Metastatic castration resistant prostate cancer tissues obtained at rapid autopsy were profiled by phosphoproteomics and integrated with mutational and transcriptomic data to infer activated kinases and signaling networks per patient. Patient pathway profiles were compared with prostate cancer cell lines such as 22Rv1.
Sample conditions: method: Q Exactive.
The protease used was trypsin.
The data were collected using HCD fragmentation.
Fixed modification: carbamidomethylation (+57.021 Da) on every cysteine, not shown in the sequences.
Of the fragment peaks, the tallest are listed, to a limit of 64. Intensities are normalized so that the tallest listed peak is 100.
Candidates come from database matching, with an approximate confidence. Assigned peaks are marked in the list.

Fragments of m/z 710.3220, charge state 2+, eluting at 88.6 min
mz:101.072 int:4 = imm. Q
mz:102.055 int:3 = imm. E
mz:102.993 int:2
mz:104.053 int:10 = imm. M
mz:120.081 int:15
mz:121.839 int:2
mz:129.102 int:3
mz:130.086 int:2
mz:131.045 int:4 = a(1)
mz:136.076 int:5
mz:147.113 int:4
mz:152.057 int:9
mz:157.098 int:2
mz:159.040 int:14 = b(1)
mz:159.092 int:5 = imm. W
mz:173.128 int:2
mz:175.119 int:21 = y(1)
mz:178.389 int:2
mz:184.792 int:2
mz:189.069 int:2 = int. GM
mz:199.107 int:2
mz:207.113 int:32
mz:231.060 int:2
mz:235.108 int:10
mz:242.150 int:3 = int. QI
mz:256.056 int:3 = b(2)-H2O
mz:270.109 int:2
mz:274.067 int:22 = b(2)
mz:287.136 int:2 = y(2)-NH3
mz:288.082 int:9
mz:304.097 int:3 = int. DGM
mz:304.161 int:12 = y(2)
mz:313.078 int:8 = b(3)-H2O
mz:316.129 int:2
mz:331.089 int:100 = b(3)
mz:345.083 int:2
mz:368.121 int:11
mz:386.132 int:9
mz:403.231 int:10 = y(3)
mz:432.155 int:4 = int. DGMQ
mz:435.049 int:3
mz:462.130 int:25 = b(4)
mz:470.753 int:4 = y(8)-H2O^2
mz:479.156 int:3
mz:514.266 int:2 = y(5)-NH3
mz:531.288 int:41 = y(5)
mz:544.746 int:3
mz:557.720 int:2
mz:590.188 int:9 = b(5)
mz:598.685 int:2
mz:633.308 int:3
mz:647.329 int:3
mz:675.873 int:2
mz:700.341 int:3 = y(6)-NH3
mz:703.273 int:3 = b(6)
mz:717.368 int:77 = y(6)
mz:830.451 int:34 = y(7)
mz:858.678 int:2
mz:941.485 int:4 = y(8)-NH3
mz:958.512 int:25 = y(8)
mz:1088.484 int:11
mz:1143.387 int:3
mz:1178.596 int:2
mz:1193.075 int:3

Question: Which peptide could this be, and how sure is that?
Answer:
  (+43.01)-DDGMQIWGAVER (prob. 99%)

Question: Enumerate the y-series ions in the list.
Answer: y1, y2, y3, y5, y6, y7 and y8.

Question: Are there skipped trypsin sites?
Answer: Missed cleavages: none.

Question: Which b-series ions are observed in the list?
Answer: b1, b2, b3, b4, b5 and b6.